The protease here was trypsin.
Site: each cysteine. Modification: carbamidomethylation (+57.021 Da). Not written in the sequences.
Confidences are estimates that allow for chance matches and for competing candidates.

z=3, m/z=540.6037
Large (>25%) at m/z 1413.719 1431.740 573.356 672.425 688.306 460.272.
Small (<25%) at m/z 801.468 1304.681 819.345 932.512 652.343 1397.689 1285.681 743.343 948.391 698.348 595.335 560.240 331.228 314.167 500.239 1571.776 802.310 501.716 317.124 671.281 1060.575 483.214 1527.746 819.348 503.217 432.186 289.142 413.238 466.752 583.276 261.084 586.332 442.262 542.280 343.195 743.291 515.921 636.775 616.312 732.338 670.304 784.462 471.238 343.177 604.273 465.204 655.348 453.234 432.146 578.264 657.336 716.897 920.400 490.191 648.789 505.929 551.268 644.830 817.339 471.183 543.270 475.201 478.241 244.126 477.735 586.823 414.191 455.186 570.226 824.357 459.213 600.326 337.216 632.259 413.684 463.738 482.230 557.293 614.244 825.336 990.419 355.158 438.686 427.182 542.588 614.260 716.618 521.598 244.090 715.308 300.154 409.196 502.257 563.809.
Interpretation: GMQDKQMEVLEAIK (99%)
Modified residues: none | Chemical formula: C68H118N18O23S2 | Monoisotopic mass: 1618.8059 Da | Backbone bonds with an ion: 11 of 13 | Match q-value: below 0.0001 | Neutral mass: 1618.789 Da | Order taken from the database: A12-K14
Fragment assignments: 244.090: internal QD, 244.126: internal DK, 314.167: internal LEA, 317.124: b3, 331.228: y3, 413.238: internal VLEA, 432.146: b4, 442.262: y4-H2O, 460.272: y4, 466.752: y8^2, 471.238: internal EVLE, 500.239: internal QDKQ, 521.598: y13^3, 560.240: b5, 573.356: y5, 586.332: y10-NH3^2, 636.775: b11-NH3^2, 652.343: y11^2, 670.304: b6-H2O, 671.281: b6-NH3, 672.425: y6, 688.306: b6, 801.468: y7, 802.310: b7-NH3, 819.348: b7, 932.512: y8, 948.391: b8, 1060.575: y9, 1285.681: y11-H2O, 1413.719: y12-H2O, 1431.740: y12